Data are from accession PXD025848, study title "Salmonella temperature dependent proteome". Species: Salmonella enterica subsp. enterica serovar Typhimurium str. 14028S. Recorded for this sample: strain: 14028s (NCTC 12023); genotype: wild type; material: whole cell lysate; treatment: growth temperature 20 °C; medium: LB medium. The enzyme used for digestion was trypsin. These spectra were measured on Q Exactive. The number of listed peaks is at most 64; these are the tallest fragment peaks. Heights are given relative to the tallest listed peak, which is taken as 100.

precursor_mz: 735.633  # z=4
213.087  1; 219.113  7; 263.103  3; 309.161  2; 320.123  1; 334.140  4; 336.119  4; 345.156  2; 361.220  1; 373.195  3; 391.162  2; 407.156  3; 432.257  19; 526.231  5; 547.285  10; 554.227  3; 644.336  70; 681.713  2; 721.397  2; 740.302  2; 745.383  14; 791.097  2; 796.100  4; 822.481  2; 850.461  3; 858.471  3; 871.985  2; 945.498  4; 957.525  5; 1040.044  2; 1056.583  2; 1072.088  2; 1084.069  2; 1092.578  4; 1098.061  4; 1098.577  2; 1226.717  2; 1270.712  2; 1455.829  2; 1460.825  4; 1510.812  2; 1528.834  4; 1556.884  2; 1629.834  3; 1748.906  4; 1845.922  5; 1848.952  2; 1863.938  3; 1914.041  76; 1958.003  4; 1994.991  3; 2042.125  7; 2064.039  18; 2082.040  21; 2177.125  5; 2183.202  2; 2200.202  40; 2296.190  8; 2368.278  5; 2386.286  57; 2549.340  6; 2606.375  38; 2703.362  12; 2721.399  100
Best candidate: AFDGYWGTKPQIDRLVFSITPDASVR
Estimated confidence: firm
Mods: none; Calculated mass: 2938.4977 Da; Backbone bonds with an ion: 17 of 25; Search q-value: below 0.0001
Fragment annotation:
213.087  1 int PD; 219.113  7 b2; 263.103  3 int FD; 309.161  2 unknown; 320.123  1 int FDG; 334.140  4 b3; 336.119  4 int DGY; 345.156  2 int WGT; 361.220  1 y3; 373.195  3 y7++; 391.162  2 b4; 407.156  3 unknown; 432.257  19 y4; 526.231  5 a5; 547.285  10 y5; 554.227  3 b5; 644.336  70 y6; 681.713  2 unknown; 721.397  2 unknown; 740.302  2 b6; 745.383  14 y7; 791.097  2 unknown; 796.100  4 y21+++; 822.481  2 unknown; 850.461  3 y22+++; 858.471  3 y8; 871.985  2 unknown; 945.498  4 y9; 957.525  5 y17++; 1040.044  2 unknown; 1056.583  2 unknown; 1072.088  2 y19++; 1084.069  2 unknown; 1092.578  4 y10; 1098.061  4 b19++; 1098.577  2 unknown; 1226.717  2 unknown; 1270.712  2 unknown; 1455.829  2 unknown; 1460.825  4 y13; 1510.812  2 unknown; 1528.834  4 unknown; 1556.884  2 unknown; 1629.834  3 unknown; 1748.906  4 unknown; 1845.922  5 unknown; 1848.952  2 unknown; 1863.938  3 unknown; 1914.041  76 y17; 1958.003  4 unknown; 1994.991  3 b17; 2042.125  7 y18; 2064.039  18 b18-H2O; 2082.040  21 b18; 2177.125  5 b19-H2O; 2183.202  2 y20-NH3; 2200.202  40 y20; 2296.190  8 b20; 2368.278  5 y21-H2O; 2386.286  57 y21; 2549.340  6 y22; 2606.375  38 y23; 2703.362  12 y24-H2O; 2721.399  100 y24